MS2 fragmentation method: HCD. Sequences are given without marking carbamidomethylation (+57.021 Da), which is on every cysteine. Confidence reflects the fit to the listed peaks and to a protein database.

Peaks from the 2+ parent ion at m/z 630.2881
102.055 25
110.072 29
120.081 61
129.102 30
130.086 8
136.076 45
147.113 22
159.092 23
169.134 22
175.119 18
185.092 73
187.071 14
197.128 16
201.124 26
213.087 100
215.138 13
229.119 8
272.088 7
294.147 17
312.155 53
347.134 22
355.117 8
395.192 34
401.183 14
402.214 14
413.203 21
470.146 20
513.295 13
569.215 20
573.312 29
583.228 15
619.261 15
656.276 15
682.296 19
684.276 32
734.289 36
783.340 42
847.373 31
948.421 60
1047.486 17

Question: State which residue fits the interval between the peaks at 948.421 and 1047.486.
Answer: The observed gap, 99.065, agrees with the residue mass of valine (V), 99.068.

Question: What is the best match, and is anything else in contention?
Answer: DPVTIDCGHVF
ID confidence: near certain, 99%

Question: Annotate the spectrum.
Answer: H immonium at 110.07, F immonium at 120.08, int PV-CO at 169.13, a2 at 185.09, int PV at 197.13, int VT at 201.12, b2 at 213.09, int TI at 215.14, int ID at 229.12, b3-H2O at 294.15, b3 at 312.16, int CGH at 355.12, b4-H2O at 395.19, y3 at 402.21, b4 at 413.20, int DCGH at 470.15, y5 at 619.26, y6 at 734.29, b7-H2O at 783.34, y7 at 847.37, y8 at 948.42, y9 at 1047.49

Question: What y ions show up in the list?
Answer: y3, y5, y6, y7, y8 and y9.

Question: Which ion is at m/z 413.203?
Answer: The ion at m/z 413.203 is b4, corresponding to the first 4 residues (DPVT), charge 1+.

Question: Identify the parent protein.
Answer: Tripartite motif-containing protein 26 (TRIM26, Q12899), residues 25 to 35.

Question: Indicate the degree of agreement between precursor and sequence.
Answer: Theory gives m/z 630.2899; the error is then -2.8 ppm.